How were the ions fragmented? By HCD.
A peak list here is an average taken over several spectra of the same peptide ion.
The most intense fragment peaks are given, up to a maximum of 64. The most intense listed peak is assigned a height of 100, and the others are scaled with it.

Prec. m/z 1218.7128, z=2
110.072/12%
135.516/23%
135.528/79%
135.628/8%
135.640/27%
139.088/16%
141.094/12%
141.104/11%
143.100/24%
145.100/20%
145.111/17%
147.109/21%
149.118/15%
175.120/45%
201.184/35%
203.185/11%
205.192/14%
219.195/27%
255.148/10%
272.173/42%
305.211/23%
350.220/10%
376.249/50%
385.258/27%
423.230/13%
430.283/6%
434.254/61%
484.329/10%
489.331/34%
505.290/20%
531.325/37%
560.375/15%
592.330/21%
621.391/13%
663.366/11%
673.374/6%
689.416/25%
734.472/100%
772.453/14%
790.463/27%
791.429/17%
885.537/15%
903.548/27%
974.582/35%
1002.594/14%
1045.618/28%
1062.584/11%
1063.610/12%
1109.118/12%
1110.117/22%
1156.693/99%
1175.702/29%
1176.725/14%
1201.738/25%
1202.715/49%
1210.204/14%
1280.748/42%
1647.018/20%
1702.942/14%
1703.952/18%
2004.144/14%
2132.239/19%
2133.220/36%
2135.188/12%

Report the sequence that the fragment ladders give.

Neutral mass 2435.411 Da (precursor m/z 1218.7128, 2+).

Series: y; read from: C-terminus; start: water plus a proton (19.018):
y1 175.120: +156.102 = R
y2 272.173: +97.053 = P
y3 385.258: +113.085 = L/I
y4 484.329: +99.071 = V
y5 621.391: +137.062 = H
y6 734.472: +113.081 = L/I
y? 1156.693: +422.221 = a gap that this step does not resolve
Delta mass, final y ion to intact peptide (MH+): 1279.73 = a gap that this step does not resolve

b series, N-terminal end first, starting from the mass of a proton (1.007):
b1 434.254: +433.247 = E with the terminal +304.21
b2 505.290: +71.036 = A
b3 592.330: +87.040 = S
b4 663.366: +71.036 = A
b5 791.429: +128.063 = Q
b7 1280.748: +489.319 = a mass that would fit G + K(+304.21)

What the steps support is (+304.21)-EASAQ<gap 489.319><gap 422.221>LHVLPR; they leave the rest open. Any L could be I.

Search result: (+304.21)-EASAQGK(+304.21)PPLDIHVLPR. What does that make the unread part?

489.319 = GK(+304.21) (calculated 489.322)
422.221 = PPLD (calculated 422.217)
The peptide's calculated mass is 2435.411 Da.

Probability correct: 99%
What each peak is:
734.472	y6
1156.693	y10
434.254	b1
175.120	y1
272.173	y2
1280.748	b7
385.258	y3
689.416	b8^2
305.211	intact tag
592.330	b3
505.290	b2
1703.952	b11 iso1
791.429	b5
1210.204	precursor-17^2
1702.942	b11
621.391	y5
423.230	int(PPLD)
110.072	imm(H)
663.366	b4
255.148	y2-17
350.220	int(IHV)
484.329	y4
673.374	int(PPLDIH)